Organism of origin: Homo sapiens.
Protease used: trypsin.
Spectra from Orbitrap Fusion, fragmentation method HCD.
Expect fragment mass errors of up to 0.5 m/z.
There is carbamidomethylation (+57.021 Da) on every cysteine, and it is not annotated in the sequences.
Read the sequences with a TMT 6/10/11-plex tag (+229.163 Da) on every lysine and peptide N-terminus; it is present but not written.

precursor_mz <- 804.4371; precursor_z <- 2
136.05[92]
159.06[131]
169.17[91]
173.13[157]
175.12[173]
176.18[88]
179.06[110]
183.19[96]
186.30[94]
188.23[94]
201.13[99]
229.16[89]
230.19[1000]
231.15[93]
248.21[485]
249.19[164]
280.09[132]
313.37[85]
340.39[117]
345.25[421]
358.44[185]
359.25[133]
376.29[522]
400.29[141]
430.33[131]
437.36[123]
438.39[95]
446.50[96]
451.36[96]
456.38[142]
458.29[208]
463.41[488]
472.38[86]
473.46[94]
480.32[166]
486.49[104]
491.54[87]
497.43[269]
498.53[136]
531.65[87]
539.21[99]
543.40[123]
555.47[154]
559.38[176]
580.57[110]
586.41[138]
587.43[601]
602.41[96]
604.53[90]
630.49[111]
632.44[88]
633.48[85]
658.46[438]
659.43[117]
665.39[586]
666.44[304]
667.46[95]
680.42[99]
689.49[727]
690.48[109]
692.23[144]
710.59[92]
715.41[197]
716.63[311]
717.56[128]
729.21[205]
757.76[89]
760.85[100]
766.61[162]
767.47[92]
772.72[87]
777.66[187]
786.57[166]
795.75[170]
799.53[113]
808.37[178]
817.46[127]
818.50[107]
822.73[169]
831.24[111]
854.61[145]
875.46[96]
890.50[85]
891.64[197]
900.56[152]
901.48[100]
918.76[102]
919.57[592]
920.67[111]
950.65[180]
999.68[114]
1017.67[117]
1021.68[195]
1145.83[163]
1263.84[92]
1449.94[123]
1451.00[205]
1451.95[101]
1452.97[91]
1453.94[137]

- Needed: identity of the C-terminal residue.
  Lysine, written K.

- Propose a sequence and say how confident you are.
    DLEAFNPESK (high, 99%)

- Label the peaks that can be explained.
  m/z 345.25: b1
m/z 376.29: y1
m/z 430.33: a2
m/z 458.29: b2
m/z 463.41: y2
m/z 559.38: a3
m/z 587.43: b3
m/z 630.49: a4
m/z 632.44: y9^2
m/z 658.46: b4
m/z 659.43: b4 iso1
m/z 689.49: y4
m/z 690.48: y4 iso1
m/z 795.75: precursor-18^2
m/z 919.57: b6
m/z 920.67: b6 iso1
m/z 950.65: y6
m/z 1021.68: y7
m/z 1263.84: y9

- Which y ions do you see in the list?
  y1, y2, y4, y6, y7 and y9.

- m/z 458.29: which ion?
  The ion b2 accounts for m/z 458.29: the first 2 residues (DL), charge 1+.